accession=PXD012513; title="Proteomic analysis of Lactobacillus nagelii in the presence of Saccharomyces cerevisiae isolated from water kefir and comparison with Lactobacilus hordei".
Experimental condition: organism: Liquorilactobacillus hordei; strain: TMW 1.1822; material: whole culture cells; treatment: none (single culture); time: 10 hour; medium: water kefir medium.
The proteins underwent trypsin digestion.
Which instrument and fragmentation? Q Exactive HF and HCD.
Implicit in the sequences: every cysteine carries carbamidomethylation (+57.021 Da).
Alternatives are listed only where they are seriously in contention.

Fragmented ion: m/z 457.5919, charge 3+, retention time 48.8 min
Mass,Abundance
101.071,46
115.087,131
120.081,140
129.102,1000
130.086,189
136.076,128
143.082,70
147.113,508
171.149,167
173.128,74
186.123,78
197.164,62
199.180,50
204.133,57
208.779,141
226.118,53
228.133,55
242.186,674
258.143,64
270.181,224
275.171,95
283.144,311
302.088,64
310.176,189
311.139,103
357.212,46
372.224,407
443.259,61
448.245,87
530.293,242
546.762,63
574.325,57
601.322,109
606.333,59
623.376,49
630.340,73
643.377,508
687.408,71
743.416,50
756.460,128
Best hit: AAQDKIQLIDQK
ID confidence: probable
Chemical formula: C59H103N17O20; Theoretical neutral mass: 1369.7565 Da; Mass error: -1.9 ppm; Cleavages seen: 3 of 11; Protein: Uracil-DNA glycosylase (ung, A0A3Q8CX82); Precursor neutral mass: 1369.754 Da
What each peak is: 147.113 -> y1; 275.171 -> y2; 143.082 -> b2; 129.102 -> y1-H2O; 130.086 -> y1-NH3; 258.143 -> y2-NH3; 606.333 -> y10-NH3++; 115.087 -> a2; 101.071 -> Q immonium